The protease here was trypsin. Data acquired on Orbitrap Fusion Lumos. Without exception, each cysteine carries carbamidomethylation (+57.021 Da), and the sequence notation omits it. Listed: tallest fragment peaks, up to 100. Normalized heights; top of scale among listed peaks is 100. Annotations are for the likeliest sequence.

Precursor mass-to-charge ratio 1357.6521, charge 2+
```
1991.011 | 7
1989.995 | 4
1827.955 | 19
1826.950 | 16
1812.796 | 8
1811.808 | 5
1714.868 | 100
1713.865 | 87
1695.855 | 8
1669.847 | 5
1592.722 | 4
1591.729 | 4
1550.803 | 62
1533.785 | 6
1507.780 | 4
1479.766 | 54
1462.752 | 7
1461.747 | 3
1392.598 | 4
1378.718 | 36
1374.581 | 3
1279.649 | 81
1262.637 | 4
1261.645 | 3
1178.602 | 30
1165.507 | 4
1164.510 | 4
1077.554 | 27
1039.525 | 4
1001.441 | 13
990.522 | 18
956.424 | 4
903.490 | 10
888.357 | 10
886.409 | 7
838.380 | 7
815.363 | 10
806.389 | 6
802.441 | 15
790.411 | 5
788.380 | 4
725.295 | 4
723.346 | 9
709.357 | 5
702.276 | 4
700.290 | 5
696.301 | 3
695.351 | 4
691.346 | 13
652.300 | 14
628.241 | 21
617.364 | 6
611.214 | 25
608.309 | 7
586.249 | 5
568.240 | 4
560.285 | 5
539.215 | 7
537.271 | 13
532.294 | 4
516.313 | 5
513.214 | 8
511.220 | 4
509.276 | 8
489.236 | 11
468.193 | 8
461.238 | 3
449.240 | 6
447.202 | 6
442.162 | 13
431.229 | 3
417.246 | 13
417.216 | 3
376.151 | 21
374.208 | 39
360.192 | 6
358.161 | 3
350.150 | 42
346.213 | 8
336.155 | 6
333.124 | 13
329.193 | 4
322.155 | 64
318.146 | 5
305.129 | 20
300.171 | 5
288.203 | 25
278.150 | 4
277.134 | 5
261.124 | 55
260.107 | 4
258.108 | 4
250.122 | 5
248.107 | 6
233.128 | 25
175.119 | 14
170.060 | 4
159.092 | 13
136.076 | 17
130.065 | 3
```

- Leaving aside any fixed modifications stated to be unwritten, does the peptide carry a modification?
  The answer is no.

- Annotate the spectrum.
  y1 +R = 175.119 | y2 +L = 288.203 | y3 +E = 417.246 | y4 +V = 516.313 | y5 +T = 617.364 | y7 +GQ = 802.441 | y8 +T = 903.490 | y9 +S = 990.522 | y10 +S = 1077.554 | y11 +T = 1178.602 | y12 +T = 1279.649 | y13 +V = 1378.718 | y14 +T = 1479.766 | y15 +A = 1550.803 | y16 +Y = 1713.865 | y17 +I = 1826.950 | b2 +WY = 350.150 | b3 +Y = 513.214 | b4 +D = 628.241 | b5 +P = 725.295 | b6 +Y = 888.357 | b7 +I = 1001.441 | b8 +Y = 1164.510 | b15 = 1811.808 | y12-H2O = 1261.645 | y14-H2O = 1461.747 | y14-NH3 = 1462.752 | y15-NH3 = 1533.785 | y16-H2O = 1695.855 | a2 = 322.155 | internal PY-CO = 233.128 | internal PY = 261.124 | internal YAT-H2O = 318.146 | internal YAT = 336.155 | internal PYI = 374.208 | internal YDP = 376.151 | internal YYD = 442.162 | internal DPYI = 489.236 | internal PYIY = 537.271 | internal YYDP = 539.215 | internal PYIYA = 608.309 | internal PYIYAT = 709.357 | imm Y = 136.076 | imm W = 159.092 | b8+i = 1165.507 | y16+i = 1714.868 | b15+i = 1812.796 | y17+i = 1827.955

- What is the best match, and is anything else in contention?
  WYYDPYIYATVTTSSTGQTVELR [99%]
Further peaks fit a co-eluting peptide: LTYALDEVGYSIAQTYEVNHTEEA (2+, m/z 1358.63): b4 = 449.240 | y5 = 586.249 | y6 = 700.290 | b7 = 806.389 | y14 = 1591.729